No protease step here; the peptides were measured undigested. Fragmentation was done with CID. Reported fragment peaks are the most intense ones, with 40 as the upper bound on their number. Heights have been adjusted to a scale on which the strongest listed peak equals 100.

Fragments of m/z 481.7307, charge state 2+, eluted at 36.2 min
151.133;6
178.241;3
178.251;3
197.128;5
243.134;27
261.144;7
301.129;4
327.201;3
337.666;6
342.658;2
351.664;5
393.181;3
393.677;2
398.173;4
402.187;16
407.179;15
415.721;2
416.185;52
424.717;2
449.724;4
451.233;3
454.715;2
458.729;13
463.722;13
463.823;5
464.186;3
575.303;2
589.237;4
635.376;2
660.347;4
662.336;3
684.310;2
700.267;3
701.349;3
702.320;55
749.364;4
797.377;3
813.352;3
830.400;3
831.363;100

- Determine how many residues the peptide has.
  Length: 9 residues.

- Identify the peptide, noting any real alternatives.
  YHSSGGLEL
Reliability: 99%

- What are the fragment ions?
  243.13,y(2)-H2O
261.14,y(2)
301.13,b(2)
342.66,b(7)-H2O(2+)
351.66,b(7)(2+)
407.18,b(8)-H2O(2+)
416.19,b(8)(2+)
575.30,y(6)
589.24,b(6)
662.34,y(7)
684.31,b(7)-H2O
702.32,b(7)
813.35,b(8)-H2O
831.36,b(8)

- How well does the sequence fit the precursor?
  The error is -3.8 ppm relative to the theoretical m/z of 481.7325.

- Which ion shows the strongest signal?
  The ion at m/z 831.363 is b(8), corresponding to the first 8 residues (YHSSGGLE), charge 1+.

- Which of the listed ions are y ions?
  y2, y6 and y7.